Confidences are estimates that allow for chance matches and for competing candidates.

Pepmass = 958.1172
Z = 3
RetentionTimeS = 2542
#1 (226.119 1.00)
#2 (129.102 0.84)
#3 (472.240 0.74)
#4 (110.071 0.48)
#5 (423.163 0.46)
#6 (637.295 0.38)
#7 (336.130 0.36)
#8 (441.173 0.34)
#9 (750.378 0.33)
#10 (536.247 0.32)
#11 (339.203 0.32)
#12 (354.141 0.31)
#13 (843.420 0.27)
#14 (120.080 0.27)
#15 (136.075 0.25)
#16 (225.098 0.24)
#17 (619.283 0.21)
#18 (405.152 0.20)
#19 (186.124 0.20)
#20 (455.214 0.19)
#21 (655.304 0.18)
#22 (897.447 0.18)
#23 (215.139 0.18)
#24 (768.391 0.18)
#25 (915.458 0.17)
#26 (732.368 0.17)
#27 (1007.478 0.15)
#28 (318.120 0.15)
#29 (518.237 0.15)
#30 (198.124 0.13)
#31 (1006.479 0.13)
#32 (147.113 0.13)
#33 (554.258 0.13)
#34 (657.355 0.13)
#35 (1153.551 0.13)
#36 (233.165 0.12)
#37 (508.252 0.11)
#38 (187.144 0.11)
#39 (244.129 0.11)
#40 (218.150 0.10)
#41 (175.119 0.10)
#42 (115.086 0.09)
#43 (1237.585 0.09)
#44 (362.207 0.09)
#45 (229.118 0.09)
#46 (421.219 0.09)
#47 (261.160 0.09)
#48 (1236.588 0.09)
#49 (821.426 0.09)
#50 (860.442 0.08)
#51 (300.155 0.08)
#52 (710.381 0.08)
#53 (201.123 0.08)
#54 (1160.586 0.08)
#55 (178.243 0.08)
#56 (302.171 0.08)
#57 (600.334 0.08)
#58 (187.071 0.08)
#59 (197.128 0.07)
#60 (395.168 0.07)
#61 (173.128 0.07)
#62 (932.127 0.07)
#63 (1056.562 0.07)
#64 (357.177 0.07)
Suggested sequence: ESHSITIFIGEDDKM[Oxidation]FYGEGKPQLD, probability 99%
Precursor error: +0.9 ppm
Bonds covered: 12 of 24
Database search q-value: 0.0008
Specificity: one end was not made by the enzyme
Order taken from the database: E1-H3, I9-M15, G18-E19, P22-D25
What each peak is: 110.071 = H immonium | 120.080 = F immonium | 136.075 = Y immonium | 173.128 = internal SI-CO | 186.124 = internal GK | 187.071 = internal GE | 187.144 = internal IT-CO | 197.128 = internal IT-H2O | 198.124 = internal PQ-CO | 201.123 = internal SI | 215.139 = internal IT | 225.098 = internal SH | 226.119 = internal PQ | 229.118 = y2-H2O | 233.165 = internal IF-CO | 244.129 = internal DK | 261.160 = internal IF | 300.155 = internal IGE | 302.171 = internal SIT | 336.130 = b3-H2O | 339.203 = internal PQL | 354.141 = b3 | 357.177 = y3-H2O | 362.207 = internal TIF | 423.163 = b4-H2O | 441.173 = b4 | 455.214 = y4-NH3 | 472.240 = y4 | 536.247 = b5-H2O | 554.258 = b5 | 600.334 = y5 | 637.295 = b6-H2O | 655.304 = b6 | 657.355 = y6 | 750.378 = b7-H2O | 768.391 = b7 | 843.420 = y8 | 897.447 = b8-H2O | 915.458 = b8 | 1006.479 = y9 | 1007.478 = y9 iso1 | 1153.551 = y10 | 1236.588 = y11-CH4SO | 1237.585 = y11-CH4SO iso1

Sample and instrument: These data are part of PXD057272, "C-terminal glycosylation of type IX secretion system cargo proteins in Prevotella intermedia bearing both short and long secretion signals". Organism of origin: Prevotella intermedia ATCC 25611 = DSM 20706. Sample conditions: strain: ATCC 25611; medium: brain-heart infusion and tryptic soy broth with hemin, vitamin K and cysteine; time: 24 h growth. Protein digestion was performed with trypsin. Acquisition instrument: Orbitrap Fusion Lumos.